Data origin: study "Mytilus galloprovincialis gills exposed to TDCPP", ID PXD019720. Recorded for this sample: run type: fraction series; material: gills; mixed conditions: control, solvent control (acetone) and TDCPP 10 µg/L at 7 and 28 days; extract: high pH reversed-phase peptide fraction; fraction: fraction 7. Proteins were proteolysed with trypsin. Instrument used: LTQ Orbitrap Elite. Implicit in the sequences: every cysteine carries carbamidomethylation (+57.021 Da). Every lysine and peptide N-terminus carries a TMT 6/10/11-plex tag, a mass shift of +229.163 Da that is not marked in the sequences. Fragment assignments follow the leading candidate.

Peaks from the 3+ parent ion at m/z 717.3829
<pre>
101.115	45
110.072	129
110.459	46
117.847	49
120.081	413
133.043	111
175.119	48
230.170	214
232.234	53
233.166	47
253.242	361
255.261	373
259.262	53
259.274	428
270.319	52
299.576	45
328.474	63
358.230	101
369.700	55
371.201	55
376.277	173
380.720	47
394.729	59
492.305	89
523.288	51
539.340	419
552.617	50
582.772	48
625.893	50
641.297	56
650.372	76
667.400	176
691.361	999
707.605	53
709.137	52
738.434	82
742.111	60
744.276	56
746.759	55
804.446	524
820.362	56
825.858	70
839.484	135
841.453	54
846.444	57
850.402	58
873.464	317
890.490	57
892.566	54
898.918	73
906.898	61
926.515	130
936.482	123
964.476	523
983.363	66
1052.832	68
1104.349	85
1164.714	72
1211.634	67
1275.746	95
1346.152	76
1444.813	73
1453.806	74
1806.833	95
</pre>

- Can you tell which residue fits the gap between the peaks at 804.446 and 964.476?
  The match is cysteine (C) with carbamidomethylation: gap 160.030, residue mass 160.031.

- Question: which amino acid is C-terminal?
  Lysine, i.e. K.

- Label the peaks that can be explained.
  120.08 = immonium F; 133.04 = immonium C(cam); 230.17 = tag ion; 358.23 = b1; 376.28 = y1; 539.34 = y2; 650.37 = y3-NH3; 667.40 = y3; 691.36 = b4; 738.43 = y4; 804.45 = b5; 839.48 = y5; 926.52 = y6; 936.48 = a6; 964.48 = b6

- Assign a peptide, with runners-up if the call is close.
  #1 QFADICLFSTAQYK, 0.99

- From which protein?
  Beta-arrestin (MGAL_10B065519, A0A8B6FQW2), residues 249 to 262.

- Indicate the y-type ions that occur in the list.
  y1, y2, y3, y4, y5 and y6.

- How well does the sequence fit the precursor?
  From the calculated m/z, 717.3834, an error of -0.7 ppm follows.

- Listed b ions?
  b1, b4, b5 and b6.